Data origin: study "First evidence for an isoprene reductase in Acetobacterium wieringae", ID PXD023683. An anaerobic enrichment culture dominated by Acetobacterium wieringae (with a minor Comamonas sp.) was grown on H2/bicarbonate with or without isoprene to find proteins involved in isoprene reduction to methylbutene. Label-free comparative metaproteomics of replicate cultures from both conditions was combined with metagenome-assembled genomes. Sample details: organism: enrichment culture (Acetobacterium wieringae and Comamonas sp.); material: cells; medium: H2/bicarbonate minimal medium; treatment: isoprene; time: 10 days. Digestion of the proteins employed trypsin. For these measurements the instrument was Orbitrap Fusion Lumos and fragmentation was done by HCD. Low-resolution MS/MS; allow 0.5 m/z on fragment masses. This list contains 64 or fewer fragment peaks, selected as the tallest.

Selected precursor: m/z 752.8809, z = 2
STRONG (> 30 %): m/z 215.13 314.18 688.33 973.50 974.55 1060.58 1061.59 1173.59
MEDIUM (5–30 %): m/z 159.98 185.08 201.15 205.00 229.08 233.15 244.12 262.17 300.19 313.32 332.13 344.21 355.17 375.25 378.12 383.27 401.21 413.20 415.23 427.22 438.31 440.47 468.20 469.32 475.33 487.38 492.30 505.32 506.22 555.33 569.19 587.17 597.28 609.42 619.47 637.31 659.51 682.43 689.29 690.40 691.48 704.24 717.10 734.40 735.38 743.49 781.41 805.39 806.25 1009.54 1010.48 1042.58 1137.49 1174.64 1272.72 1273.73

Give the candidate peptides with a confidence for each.
1) MTVLSPADAIETEK 99%

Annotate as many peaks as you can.
a2 (205.00), b2-H2O (215.13), b2 (233.15), b3-H2O (314.18), b3 (332.13), b4-H2O (427.22), y9++ (487.38), y4 (506.22), y5 (619.47), y12++ (637.31), b7-H2O (682.43), y6 (690.40), y6 iso1 (691.48), y7 (805.39), y7 iso1 (806.25), y9 (973.50), y9 iso1 (974.55), y10-H2O (1042.58), y10 (1060.58), y10 iso1 (1061.59), y11 (1173.59), y11 iso1 (1174.64), y12 (1272.72), y12 iso1 (1273.73)

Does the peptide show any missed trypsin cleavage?
No site was missed.

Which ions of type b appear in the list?
b2 and b3.

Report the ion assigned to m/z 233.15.
It is b2 at m/z 233.15: the first 2 residues (MT), charge 1+.

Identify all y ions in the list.
y4, y5, y6, y7, y9, y10, y11 and y12.